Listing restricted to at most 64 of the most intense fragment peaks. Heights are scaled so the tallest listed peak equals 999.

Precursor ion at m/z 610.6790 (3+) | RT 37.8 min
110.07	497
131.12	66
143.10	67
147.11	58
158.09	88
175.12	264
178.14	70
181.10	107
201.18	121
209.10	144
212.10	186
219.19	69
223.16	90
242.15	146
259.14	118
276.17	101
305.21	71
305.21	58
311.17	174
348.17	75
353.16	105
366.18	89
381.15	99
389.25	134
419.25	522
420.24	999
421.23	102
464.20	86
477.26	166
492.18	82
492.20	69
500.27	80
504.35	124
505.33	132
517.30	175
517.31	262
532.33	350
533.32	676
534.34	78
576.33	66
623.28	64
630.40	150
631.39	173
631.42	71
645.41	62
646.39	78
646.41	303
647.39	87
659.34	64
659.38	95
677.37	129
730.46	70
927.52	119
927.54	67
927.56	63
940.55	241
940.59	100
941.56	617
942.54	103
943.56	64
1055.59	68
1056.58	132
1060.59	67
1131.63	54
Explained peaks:
158.09  y1-NH3
175.12  y1
259.14  y4 2+
305.21  intact tag
477.26  b2
576.33  b3
659.38  b4-H2O
677.37  b4
927.52  y8
Match: (itraq8)-GDVTILPTLVINDR
Conf.: strong
Next best: nothing close
Elemental formula: C74[13C]7H140N21[15N]O25; Backbone bonds with an ion: 6 of 13; Neutral mass: 1829.015 Da

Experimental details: The sample material stems from Arachis hypogaea. Enzyme: trypsin. The measurements were made on TripleTOF 5600.